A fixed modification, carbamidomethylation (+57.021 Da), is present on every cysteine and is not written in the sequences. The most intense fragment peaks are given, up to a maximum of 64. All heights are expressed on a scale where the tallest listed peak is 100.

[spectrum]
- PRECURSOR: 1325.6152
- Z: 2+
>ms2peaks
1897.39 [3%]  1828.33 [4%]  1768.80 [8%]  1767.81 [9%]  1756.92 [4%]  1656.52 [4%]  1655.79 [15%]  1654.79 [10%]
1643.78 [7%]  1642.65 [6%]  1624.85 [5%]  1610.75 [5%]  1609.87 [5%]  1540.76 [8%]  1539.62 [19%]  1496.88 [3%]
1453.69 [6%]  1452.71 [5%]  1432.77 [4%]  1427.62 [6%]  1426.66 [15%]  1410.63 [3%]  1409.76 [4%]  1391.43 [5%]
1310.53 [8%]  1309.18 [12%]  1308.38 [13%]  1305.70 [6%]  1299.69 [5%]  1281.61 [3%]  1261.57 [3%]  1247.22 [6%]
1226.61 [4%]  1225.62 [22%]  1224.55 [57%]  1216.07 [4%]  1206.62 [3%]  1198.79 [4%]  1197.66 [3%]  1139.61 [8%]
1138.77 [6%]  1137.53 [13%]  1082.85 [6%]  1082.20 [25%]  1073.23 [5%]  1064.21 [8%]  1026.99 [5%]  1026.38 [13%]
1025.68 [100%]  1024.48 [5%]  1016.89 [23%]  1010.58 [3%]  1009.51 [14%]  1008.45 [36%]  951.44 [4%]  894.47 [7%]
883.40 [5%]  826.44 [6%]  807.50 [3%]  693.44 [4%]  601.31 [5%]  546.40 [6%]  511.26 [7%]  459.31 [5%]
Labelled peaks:
mz,ion
459.31,y4
546.40,y5 +S
693.44,y6 +F
807.50,y7 +N
894.47,y8 +S
951.44,y9 +G
1008.45,y10 +G
1137.53,y11 +E
1224.55,y12 +S
1452.71,y14 +EV
1539.62,y15 +S
1654.79,y16 +D
1767.81,y17 +L
1025.68,y20 2+ +PGQ
1082.20,y21 2+ +L
1139.61,y22 2+ +D
601.31,b6
883.40,b9 +PGQ
1426.66,b14
1642.65,b16 +SE
1756.92,b18 +GG
1206.62,y12-H2O
1305.70,y13-H2O
1310.53,b13-NH3
1409.76,b14-NH3
1624.85,b16-H2O
1299.69,a13
1009.51,y10 isotope
1225.62,y12 isotope
1410.63,b14-NH3 isotope
1427.62,b14 isotope
1540.76,y15 isotope
1643.78,b16 isotope
1768.80,y17 isotope
Assignment: SAVDDLPGQLDSEVSEGGSNFSVGQR (high)
Molecular formula: C109H172N32O45; Calculated monoisotopic mass: 2649.2154 Da; Mass error: +0.2 ppm; Share of listed intensity explained: 70%; Backbone bonds with an ion: 16 of 25; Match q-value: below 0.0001; Observed mass: 2649.216 Da; Residues whose order the peaks leave open: S1-D4, P7-Q9, E13-V14, V23-R26

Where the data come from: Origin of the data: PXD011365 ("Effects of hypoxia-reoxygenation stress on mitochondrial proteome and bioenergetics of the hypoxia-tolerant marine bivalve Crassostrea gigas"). In terms of species, the sample is from Magallana gigas. The peptides come from proteins digested with trypsin. Fragment tolerance: 0.5 m/z.